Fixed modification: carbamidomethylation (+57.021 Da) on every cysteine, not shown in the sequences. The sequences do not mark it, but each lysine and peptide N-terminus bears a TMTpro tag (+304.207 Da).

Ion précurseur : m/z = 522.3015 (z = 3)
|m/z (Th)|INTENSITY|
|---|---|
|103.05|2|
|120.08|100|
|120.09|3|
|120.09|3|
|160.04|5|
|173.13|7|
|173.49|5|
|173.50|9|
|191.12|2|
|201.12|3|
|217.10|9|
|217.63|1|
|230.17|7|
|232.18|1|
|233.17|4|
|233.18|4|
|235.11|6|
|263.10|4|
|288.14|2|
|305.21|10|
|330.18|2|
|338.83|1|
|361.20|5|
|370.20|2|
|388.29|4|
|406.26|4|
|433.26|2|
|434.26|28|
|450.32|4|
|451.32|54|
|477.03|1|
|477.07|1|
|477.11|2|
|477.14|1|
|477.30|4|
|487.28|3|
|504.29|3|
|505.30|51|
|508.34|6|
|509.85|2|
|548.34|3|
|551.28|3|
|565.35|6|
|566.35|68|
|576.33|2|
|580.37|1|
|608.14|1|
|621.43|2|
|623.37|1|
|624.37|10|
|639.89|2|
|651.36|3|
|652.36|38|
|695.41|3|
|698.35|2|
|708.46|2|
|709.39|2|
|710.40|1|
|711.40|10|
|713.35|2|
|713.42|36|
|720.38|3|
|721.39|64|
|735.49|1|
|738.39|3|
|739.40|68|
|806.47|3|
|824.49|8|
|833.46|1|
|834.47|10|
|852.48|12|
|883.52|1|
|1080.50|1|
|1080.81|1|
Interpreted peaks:
* 451.32 = y1 +K
* 566.35 = y2 +D
* 713.42 = y3 +F
* 434.26 = b1 +E
* 505.30 = b2 +A
* 652.36 = b3 +F
* 739.40 = b4 +S
* 852.48 = b5 +L
* 548.34 = y2-H2O
* 695.41 = y3-H2O
* 487.28 = b2-H2O
* 721.39 = b4-H2O
* 834.47 = b5-H2O
* 406.26 = a1
* 477.30 = a2
* 624.37 = a3
* 711.40 = a4
* 824.49 = a5
* 173.13 = internal SL-CO
* 201.12 = internal SL
* 217.10 = internal FS-H2O
* 235.11 = internal FS
* 263.10 = internal FD
* 120.08 = imm. F
* 305.21 = tag ion
Sequence: EAFSLFDK
Assignment confidence: 0.99
Chemical formula: C61[13C]14H115N11[15N]4O20; Monoisotopic mass: 1563.8794 Da; Precursor mass error: +2.1 ppm; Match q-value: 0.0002; Observed mass: 1563.883 Da; Order not fixed by the main ion series: none

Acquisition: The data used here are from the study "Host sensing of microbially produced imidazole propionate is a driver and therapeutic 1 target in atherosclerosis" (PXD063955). Sample from Mus musculus. Digestion of the proteins employed trypsin. Measured on Orbitrap Fusion (HCD).